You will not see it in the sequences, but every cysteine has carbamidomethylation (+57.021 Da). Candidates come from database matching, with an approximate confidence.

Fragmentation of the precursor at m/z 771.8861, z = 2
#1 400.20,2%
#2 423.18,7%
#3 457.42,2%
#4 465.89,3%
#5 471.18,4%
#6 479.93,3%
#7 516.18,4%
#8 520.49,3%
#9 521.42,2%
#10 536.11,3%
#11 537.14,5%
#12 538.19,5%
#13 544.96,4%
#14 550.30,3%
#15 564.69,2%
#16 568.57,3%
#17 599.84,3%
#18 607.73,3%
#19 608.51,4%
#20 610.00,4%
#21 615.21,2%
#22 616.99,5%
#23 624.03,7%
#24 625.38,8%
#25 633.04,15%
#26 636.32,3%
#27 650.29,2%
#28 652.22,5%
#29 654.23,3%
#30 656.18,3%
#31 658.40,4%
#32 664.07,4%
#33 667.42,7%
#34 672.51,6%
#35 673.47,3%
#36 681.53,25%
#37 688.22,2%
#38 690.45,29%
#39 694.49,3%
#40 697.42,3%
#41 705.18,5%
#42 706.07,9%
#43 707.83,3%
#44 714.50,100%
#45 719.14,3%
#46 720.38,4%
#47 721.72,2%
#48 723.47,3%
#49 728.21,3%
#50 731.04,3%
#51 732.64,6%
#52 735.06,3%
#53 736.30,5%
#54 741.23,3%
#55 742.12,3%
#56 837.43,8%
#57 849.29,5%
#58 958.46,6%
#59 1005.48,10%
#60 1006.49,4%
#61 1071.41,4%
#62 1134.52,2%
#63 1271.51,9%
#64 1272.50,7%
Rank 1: DRHERAPLLGSEY (confident, 99%)
Modified residues: none
Precursor mass error: -0.7 ppm
Intensity explained: 41%
Backbone bonds with an ion: 4 of 12
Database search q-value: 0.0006
Species: Schizosaccharomyces pombe
Neutral mass: 1541.758 Da
Matched peaks: 1005.48 = y9, 1134.52 = y10 +E, 1271.51 = y11 +H, 714.50 = y12^2+ +R, 538.19 = b4, 550.30 = y5-H2O, 958.46 = b8-NH3, 681.53 = y6 or b12^2+, 1006.49 = y9 M+1, 1272.50 = y11 M+1

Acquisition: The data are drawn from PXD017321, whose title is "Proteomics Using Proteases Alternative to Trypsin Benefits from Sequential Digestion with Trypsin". This sample is of Schizosaccharomyces pombe OY26 origin. Cells lysed in RIPA with protease inhibitors, short in-gel run on 4-12% Bis-Tris gel, reduction/alkylation, in-gel digestion (AspN or GluC, 16 h), C18 StageTip desalting; nanoLC C18 110 min gradient, Orbitrap Elite, top-20 CID in ion trap. The sample: strain: oy26; material: whole cell lysate; extract: in-gel digest with AspN. The digest was prepared with Asp-N. Acquisition details: instrument LTQ Orbitrap Elite, fragmentation CID. Expect fragment mass errors of up to 0.5 m/z.